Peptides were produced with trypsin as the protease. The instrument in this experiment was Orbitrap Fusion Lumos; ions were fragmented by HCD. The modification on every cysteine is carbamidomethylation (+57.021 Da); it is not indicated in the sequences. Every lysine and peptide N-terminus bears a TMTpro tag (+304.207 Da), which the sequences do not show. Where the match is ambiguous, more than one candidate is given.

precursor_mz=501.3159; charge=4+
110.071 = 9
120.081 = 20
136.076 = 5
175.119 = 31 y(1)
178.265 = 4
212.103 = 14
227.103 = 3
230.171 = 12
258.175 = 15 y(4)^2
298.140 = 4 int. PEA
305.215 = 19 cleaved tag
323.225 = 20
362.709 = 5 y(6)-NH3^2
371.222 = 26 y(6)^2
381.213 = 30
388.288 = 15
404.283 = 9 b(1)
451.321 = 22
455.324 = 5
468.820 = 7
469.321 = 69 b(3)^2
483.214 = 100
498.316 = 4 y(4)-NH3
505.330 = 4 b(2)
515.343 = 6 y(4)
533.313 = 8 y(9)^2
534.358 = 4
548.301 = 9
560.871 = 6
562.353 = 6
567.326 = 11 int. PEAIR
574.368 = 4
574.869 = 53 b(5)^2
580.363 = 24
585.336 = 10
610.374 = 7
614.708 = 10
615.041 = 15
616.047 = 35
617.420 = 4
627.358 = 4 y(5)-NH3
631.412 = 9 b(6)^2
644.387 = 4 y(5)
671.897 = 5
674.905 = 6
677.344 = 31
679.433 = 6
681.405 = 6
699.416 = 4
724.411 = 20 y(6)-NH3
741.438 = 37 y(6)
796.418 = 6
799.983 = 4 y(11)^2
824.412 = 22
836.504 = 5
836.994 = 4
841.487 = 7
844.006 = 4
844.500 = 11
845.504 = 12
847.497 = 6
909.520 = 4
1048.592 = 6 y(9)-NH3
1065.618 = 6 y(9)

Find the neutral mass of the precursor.
A neutral mass of 2001.234 Da follows from (m/z − 1.00728) × 4.

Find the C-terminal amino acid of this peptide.
Residue: arginine (R).

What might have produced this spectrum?
VTKPNIPEAIRR
Est. probability: 0.99

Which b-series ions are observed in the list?
b1, b2, b3, b5 and b6.

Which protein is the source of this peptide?
Erlin-2 (Erlin2, Q8BFZ9), residues 170 to 181.